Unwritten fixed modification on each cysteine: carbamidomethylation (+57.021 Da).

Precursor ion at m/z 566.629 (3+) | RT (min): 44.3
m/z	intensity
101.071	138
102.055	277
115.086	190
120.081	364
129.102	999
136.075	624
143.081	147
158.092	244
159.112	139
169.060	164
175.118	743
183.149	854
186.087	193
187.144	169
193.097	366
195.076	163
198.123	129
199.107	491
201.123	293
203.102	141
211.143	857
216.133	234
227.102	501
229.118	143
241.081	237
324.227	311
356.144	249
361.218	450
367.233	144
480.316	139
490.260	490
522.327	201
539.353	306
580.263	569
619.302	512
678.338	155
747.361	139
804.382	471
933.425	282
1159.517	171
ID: SKPIIPEEGQEESVR
Certainty: 98%
PTMs: none | Theoretical neutral mass: 1696.8632 Da | Explained intensity: 66% | Bonds covered: 9 of 14 | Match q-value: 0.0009 | Organism: Brugia malayi
Assignments:
m/z 101.07: Q immonium
m/z 102.06: E immonium
m/z 158.09: y1-17
m/z 175.12: y1
m/z 183.15: int PI-28
m/z 186.09: int GQ
m/z 198.12: b2-18
m/z 199.11: b2-17
m/z 211.14: int PI
m/z 216.13: b2
m/z 227.10: int PE
m/z 324.23: int PII
m/z 356.14: int PEE
m/z 361.22: y3
m/z 490.26: y4
m/z 522.33: b5-17
m/z 539.35: b5
m/z 580.26: y10(2+)
m/z 619.30: y5
m/z 747.36: y6
m/z 804.38: y7
m/z 933.43: y8
m/z 1159.52: y10

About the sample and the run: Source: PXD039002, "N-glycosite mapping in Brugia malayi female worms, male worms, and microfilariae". Taxonomy: Brugia malayi. The study maps N-linked glycosylation sites across the proteome of the filarial parasite Brugia malayi at three host stages: adult female worms, adult male worms and microfilariae. Tryptic peptides were deglycosylated with PNGase F in 18O water, either without enrichment (total) or after Fbs1-GYR enrichment of N-glycopeptides. Each stage sample was a pooled lysate analysed in technical triplicate. Proteins were digested with trypsin. Acquired on Q Exactive with HCD.